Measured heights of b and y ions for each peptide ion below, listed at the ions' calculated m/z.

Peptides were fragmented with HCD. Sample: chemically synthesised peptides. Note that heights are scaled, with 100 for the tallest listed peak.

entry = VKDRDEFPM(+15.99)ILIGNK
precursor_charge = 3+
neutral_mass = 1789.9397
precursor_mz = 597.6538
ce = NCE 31
ProductMz;int %;assignment
147.113;16.0;y1
228.171;2.0;b2
261.156;12.0;y2
307.666;6.0;b5(2+)
318.177;45.0;y3
343.198;2.0;b3
372.188;8.0;b6(2+)
431.261;48.0;y4
445.722;34.0;b7(2+)
451.262;100.0;y8(2+)
494.248;26.0;b8(2+)
499.299;2.0;b4
524.797;4.0;y9(2+)
544.345;51.0;y5
567.766;50.0;b9(2+)
614.326;8.0;b5
624.308;34.0;b10(2+)
657.429;47.0;y6
680.850;11.0;b11(2+)
724.882;5.0;y12(2+)
737.392;3.0;b12(2+)
743.368;29.0;b6
765.903;2.0;b13(2+)
782.395;26.0;y13(2+)
804.465;21.0;y7
846.443;17.0;y14(2+)
890.437;85.0;b7
901.518;28.0;y8
1048.586;2.0;y9
1134.525;8.0;b9
1247.609;5.0;b10

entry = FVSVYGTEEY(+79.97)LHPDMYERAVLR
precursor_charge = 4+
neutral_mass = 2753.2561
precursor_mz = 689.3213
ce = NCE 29
ProductMz;int %;assignment
175.119;6.0;y1
247.144;47.0;b2
334.176;19.0;b3
519.282;17.0;y8(2+)
576.795;17.0;y9(2+)
596.308;4.0;b5
624.622;5.0;y14(3+)
625.322;61.0;y10(2+)
667.636;7.0;y15(3+)
693.851;30.0;y11(2+)
701.319;21.0;y16(3+)
720.326;58.0;y17(3+)
750.393;18.0;y12(2+)
774.680;100.0;y18(3+)
807.703;9.0;y19(3+)
871.908;11.0;y13(2+)
936.429;17.0;y14(2+)
1000.950;12.0;y15(2+)
1051.474;10.0;y16(2+)
1079.985;38.0;y17(2+)
1152.583;4.0;y9
1161.517;19.0;y18(2+)
1249.636;4.0;y10

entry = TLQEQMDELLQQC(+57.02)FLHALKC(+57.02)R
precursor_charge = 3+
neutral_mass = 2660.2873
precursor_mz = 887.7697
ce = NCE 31
ProductMz;int %;assignment
175.119;18.0;y1
215.139;52.8;b2
335.150;20.2;y2
343.198;32.6;b3
392.716;6.7;y6(2+)
463.245;25.9;y3
472.240;19.1;b4
522.792;2.2;y8(2+)
576.329;21.4;y4
600.299;7.9;b5
602.808;12.4;y9(2+)
647.366;42.7;y5
666.837;18.0;y10(2+)
730.866;32.6;y11(2+)
784.425;48.3;y6
787.408;62.9;y12(2+)
843.950;39.3;y13(2+)
897.509;19.1;y7
908.471;46.1;y14(2+)
965.985;85.4;y15(2+)
1031.505;100.0;y16(2+)
1044.577;19.1;y8
1095.534;60.7;y17(2+)
1160.056;89.9;y18(2+)
1204.608;22.5;y9
1224.085;40.5;y19(2+)
1332.666;23.6;y10
1460.725;14.6;y11
1573.809;4.5;y12

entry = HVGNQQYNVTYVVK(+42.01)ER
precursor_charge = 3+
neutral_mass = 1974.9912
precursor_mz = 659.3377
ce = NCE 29
ProductMz;int %;assignment
175.119;9.0;y1
268.632;12.0;b5(2+)
287.171;4.0;y4(2+)
294.156;1.0;b3
304.162;8.0;y2
332.662;15.0;b6(2+)
336.706;5.0;y5(2+)
408.199;10.0;b4
414.193;13.0;b7(2+)
418.237;3.0;y6(2+)
471.215;20.0;b8(2+)
474.267;30.0;y3
520.749;34.0;b9(2+)
536.258;15.0;b5
571.273;16.0;b10(2+)
573.336;72.0;y4
664.316;55.0;b6
672.404;73.0;y5
827.379;22.0;b7
835.467;83.0;y6
936.515;100.0;y7
941.422;45.0;b8
1035.583;16.0;y8
1040.491;18.0;b9
1141.538;7.0;b10
1149.626;18.0;y9
1304.602;6.0;b11
1312.690;4.0;y10
1403.670;1.0;b12

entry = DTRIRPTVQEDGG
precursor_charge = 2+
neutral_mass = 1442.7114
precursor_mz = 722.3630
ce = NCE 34
ProductMz;int %;assignment
133.061;2.0;y2
217.082;1.0;b2
248.088;3.0;y3
373.183;3.0;b3
377.130;2.0;y4
505.189;2.0;y5
534.301;2.0;b9(2+)
598.823;36.0;b10(2+)
614.326;2.0;y11(2+)
642.368;3.0;b5
656.336;58.0;b11(2+)
664.849;100.0;y12(2+)
684.847;1.0;b12(2+)
802.358;4.0;y8
958.459;2.0;y9
1071.543;3.0;y10

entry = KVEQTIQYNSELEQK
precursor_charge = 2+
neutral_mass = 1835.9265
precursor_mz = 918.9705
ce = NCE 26
ProductMz;int %;assignment
275.171;100.0;y2
517.298;50.0;y4
699.404;100.0;b6
827.462;50.0;b7
847.416;50.0;y7
1010.479;100.0;y8
1138.537;100.0;y9
1251.622;50.0;y10
1352.669;50.0;y11

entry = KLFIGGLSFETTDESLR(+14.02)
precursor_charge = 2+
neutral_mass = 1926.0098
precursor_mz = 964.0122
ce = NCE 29
ProductMz;int %;assignment
189.135;18.0;y1
242.186;6.0;b2
389.255;35.0;b3
502.339;32.0;b4
518.293;29.0;y4
559.360;15.0;b5
616.382;11.0;b6
729.466;30.0;b7
734.368;5.0;y6
816.498;14.0;b8
835.416;28.0;y7
843.423;17.0;y15(2+)
1092.609;6.0;b10
1111.527;30.0;y9
1198.559;74.0;y10
1311.643;18.0;y11
1368.664;33.0;y12
1425.686;100.0;y13
1538.774;33.0;y14
1685.838;13.0;y15